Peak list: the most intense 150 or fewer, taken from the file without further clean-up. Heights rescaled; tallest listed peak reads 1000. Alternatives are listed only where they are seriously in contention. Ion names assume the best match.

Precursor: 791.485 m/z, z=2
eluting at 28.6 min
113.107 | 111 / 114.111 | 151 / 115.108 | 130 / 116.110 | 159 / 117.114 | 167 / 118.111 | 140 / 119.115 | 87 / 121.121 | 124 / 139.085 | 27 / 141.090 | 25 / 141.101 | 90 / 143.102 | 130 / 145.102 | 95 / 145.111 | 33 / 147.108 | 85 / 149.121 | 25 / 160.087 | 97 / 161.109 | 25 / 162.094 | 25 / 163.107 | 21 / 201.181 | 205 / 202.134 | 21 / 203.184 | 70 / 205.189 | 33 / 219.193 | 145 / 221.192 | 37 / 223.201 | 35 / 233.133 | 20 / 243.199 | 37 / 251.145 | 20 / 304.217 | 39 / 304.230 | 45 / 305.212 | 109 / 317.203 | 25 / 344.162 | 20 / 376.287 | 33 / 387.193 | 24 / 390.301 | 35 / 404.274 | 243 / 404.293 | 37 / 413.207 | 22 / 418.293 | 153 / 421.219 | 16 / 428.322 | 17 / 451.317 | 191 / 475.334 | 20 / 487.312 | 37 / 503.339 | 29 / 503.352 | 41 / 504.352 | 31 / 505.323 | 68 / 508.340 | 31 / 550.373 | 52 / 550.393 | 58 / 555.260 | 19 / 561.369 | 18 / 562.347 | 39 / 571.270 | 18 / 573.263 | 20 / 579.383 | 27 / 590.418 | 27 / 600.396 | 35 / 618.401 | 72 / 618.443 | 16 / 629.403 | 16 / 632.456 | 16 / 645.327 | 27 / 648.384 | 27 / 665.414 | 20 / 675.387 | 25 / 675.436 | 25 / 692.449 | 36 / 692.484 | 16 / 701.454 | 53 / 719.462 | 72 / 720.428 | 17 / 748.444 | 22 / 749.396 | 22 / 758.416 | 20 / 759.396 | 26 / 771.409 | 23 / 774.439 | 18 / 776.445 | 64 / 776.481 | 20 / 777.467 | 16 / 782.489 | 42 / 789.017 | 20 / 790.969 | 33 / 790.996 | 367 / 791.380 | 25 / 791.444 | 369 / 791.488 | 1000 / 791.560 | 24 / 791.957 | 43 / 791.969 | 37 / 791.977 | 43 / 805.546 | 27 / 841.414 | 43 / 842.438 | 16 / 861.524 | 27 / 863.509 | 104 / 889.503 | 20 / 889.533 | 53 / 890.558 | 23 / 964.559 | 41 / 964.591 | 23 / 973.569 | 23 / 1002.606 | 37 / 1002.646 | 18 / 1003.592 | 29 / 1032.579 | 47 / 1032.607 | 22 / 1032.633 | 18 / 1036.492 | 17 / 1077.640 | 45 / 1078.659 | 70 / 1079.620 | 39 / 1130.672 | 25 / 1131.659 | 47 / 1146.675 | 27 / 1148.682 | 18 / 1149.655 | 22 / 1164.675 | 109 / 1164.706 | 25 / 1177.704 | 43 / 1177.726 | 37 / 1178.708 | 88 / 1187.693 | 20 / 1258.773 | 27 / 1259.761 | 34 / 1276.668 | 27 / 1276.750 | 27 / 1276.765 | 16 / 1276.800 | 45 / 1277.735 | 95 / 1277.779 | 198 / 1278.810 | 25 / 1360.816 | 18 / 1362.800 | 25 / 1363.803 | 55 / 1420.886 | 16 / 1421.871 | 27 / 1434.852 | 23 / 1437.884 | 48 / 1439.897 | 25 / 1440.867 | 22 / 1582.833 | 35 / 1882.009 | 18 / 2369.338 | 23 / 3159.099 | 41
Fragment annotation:
- reporter ion, 113.107
- reporter ion, 114.111
- reporter ion, 115.108
- reporter ion, 116.110
- reporter ion, 117.114
- reporter ion, 118.111
- reporter ion, 119.115
- reporter ion, 121.121
- cleaved tag, 305.212
- a1, 390.301
- b1, 418.293
- y1, 451.317
- b2-H2O, 487.312
- b2, 505.323
- y2, 550.393
- a3, 590.418
- b3-H2O, 600.396
- b3, 618.401
- y3-NH3, 648.384
- y3, 665.414
- b4-H2O, 701.454
- b4, 719.462
- y4-H2O, 748.444
- parent-H2O²⁺, 782.489
- parent²⁺, 791.488
- y5, 863.509
- y6, 964.559
- b7, 1032.579
- y7, 1077.640
- b8, 1131.659
- y8-H2O, 1146.675
- y8, 1164.675
Peptide: (+304.21)-LSLTPTDVK(+304.21) (confidence 0.99)
Molecular formula: C57[13C]14H124N16[15N]2O21
Cleavages seen: 7 of 8
Organism: Mus musculus
Neutral mass: 1580.955 Da
Residues whose order the peaks leave open: P5-T6

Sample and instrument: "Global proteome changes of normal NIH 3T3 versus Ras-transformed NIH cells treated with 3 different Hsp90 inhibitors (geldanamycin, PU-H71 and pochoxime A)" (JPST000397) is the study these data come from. The sample was prepared from Mus musculus. Conditions of this sample: material: cultured fibroblast cells; time: 24 h treatment; medium: DMEM with 10% fetal bovine serum; mixed in run: normal NIH-3T3 and Ras-transformed NIH-3T3 cells treated with vehicle (DMSO), geldanamycin, PU-H71 or pochoxime A. Digest: trypsin. Source instrument: TripleTOF 5600.